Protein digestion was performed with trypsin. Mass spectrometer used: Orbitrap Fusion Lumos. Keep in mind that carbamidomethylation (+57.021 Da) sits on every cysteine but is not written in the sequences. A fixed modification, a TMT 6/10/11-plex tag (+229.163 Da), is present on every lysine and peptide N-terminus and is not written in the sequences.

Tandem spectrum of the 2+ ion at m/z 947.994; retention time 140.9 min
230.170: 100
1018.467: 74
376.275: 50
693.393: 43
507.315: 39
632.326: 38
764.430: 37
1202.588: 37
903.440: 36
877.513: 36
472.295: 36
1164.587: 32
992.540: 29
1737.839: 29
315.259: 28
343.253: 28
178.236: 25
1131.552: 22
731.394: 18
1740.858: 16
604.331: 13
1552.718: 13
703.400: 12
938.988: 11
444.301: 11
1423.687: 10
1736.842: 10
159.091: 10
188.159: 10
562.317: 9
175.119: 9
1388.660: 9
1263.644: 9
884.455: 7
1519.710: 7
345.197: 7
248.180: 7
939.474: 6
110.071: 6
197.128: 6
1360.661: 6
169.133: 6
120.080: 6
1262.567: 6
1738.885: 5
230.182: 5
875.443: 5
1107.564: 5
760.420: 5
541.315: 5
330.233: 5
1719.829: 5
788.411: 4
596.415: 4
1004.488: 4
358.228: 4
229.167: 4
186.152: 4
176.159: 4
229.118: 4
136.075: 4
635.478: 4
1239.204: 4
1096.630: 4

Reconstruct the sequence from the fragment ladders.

A precursor at m/z 947.994 with charge 2+ means a neutral mass of 1893.973 Da.

Beginning at water plus a proton (19.018), read the y ions from the C-terminus:
y1 376.275: +357.257 = K(+229.16)
y2 507.315: +131.040 = M
y3 693.393: +186.078 = W
y4 764.430: +71.037 = A
y5 877.513: +113.083 = L/I
y6 992.540: +115.027 = D
y7 1107.564: +115.024 = D
y8 1164.587: +57.023 = G
y9 1263.644: +99.057 = V
y10 1423.687: +160.043 = C(+57.02)
y11 1552.718: +129.031 = E
Last y ion to whole peptide (MH+): 342.26 = L/I with the terminal +229.16

b series, N-terminal residue first, counted from a proton (1.007):
b1 343.253: +342.246 = L/I with the terminal +229.16
b2 472.295: +129.042 = E
b3 632.326: +160.031 = C(+57.02)
b4 731.394: +99.068 = V
b5 788.411: +57.017 = G
b6 903.440: +115.029 = D
b7 1018.467: +115.027 = D
b8 1131.552: +113.085 = L/I
b9 1202.588: +71.036 = A
b10 1388.660: +186.072 = W
b11 1519.710: +131.050 = M
From the last b ion to the whole peptide (MH+, less water): 357.26 = K(+229.16)

Record: peptide IECVGDDIAWMK, matched; mass 1893.973 Da, calculated. The steps do not tell L from I, so the letters chosen there are not shown by the ladders.

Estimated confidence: near certain
Fragment matches: 159.091 = Imm-W, 229.118 = int. DI, 230.170 = cleaved tag, 315.259 = a1, 343.253 = b1, 376.275 = y1, 444.301 = a2, 472.295 = b2, 507.315 = y2, 604.331 = a3, 632.326 = b3, 693.393 = y3, 703.400 = a4, 731.394 = b4, 760.420 = a5, 764.430 = y4, 788.411 = b5, 875.443 = a6, 877.513 = y5, 903.440 = b6, 938.988 = parent-H2O²⁺, 939.474 = parent-NH3²⁺, 992.540 = y6, 1018.467 = b7, 1107.564 = y7, 1131.552 = b8, 1164.587 = y8, 1202.588 = b9, 1263.644 = y9, 1388.660 = b10, 1423.687 = y10, 1519.710 = b11, 1552.718 = y11